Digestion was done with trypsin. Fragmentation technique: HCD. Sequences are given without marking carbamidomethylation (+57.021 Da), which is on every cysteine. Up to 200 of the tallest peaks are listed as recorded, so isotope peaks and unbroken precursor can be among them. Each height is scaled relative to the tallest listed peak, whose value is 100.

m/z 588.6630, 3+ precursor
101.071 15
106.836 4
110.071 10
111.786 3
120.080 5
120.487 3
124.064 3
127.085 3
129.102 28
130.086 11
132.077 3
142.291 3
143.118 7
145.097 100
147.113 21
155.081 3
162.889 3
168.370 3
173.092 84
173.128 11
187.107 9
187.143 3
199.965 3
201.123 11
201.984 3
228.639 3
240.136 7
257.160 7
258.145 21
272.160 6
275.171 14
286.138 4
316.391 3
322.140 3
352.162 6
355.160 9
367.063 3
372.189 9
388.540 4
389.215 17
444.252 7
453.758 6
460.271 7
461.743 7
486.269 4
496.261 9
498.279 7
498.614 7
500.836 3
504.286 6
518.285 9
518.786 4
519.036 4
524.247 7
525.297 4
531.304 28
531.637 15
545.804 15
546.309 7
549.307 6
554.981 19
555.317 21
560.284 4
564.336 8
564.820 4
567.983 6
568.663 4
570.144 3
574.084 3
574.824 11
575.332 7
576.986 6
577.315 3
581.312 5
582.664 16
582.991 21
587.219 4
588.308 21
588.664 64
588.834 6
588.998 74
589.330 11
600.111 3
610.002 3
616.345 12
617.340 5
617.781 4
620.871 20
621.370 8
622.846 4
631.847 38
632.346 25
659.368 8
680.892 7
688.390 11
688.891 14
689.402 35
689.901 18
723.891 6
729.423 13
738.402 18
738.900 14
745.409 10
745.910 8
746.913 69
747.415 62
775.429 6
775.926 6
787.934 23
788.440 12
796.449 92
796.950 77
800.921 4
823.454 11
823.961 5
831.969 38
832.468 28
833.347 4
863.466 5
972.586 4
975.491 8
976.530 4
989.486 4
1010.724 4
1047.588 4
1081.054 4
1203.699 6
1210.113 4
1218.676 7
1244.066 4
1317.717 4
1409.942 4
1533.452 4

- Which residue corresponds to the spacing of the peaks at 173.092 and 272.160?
  The gap is 99.068, which matches valine (V), residue mass 99.068.

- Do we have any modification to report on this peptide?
  Negative.

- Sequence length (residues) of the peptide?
  The peptide has 15 residues.

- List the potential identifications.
  * TAVDHIREILNINQK (near certain, 99%)

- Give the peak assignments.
  101.071 (imm(Q)), 110.071 (imm(H)), 129.102 (y(1)-H2O), 130.086 (y(1)-NH3), 145.097 (a(2)), 147.113 (y(1)), 155.081 (b(2)-H2O), 173.092 (b(2)), 257.160 (y(2)-H2O), 258.145 (y(2)-NH3), 272.160 (b(3)), 275.171 (y(2)), 286.138 (internal AVD), 352.162 (internal VDH), 372.189 (y(3)-NH3), 389.215 (y(3)), 461.743 (b(8)²⁺), 498.279 (y(12)³⁺), 498.614 (y(12)³⁺ 13C), 518.285 (b(9)²⁺), 518.786 (b(9)²⁺ 13C), 524.247 (b(5)), 531.304 (y(13)³⁺), 531.637 (y(13)³⁺ 13C), 554.981 (y(14)³⁺), 555.317 (y(14)³⁺ 13C), 564.336 (y(9)²⁺), 574.824 (b(10)²⁺), 582.664 (precursor-H2O³⁺), 582.991 (precursor-NH3³⁺), 588.664 (precursor³⁺), 588.998 (precursor³⁺ 13C), 589.330 (precursor³⁺ 13C2), 616.345 (y(5)), 620.871 (y(10)²⁺), 621.370 (y(10)²⁺ 13C), 622.846 (b(11)-H2O²⁺), 631.847 (b(11)²⁺), 632.346 (b(11)²⁺ 13C), 680.892 (y(11)-NH3²⁺), 688.390 (b(12)²⁺), 688.891 (b(12)²⁺ 13C), 689.402 (y(11)²⁺), 689.901 (y(11)²⁺ 13C), 729.423 (y(6)), 738.402 (y(12)-NH3²⁺), 738.900 (y(12)-NH3²⁺ 13C), 745.409 (b(13)²⁺), 745.910 (b(13)²⁺ 13C), 746.913 (y(12)²⁺), 747.415 (y(12)²⁺ 13C), 775.429 (b(7)-H2O), 787.934 (y(13)-NH3²⁺), 788.440 (y(13)-NH3²⁺ 13C), 796.449 (y(13)²⁺), 796.950 (y(13)²⁺ 13C), 800.921 (b(14)-NH3²⁺), 823.454 (y(14)-NH3²⁺), 823.961 (y(14)-NH3²⁺ 13C), 831.969 (y(14)²⁺), 832.468 (y(14)²⁺ 13C)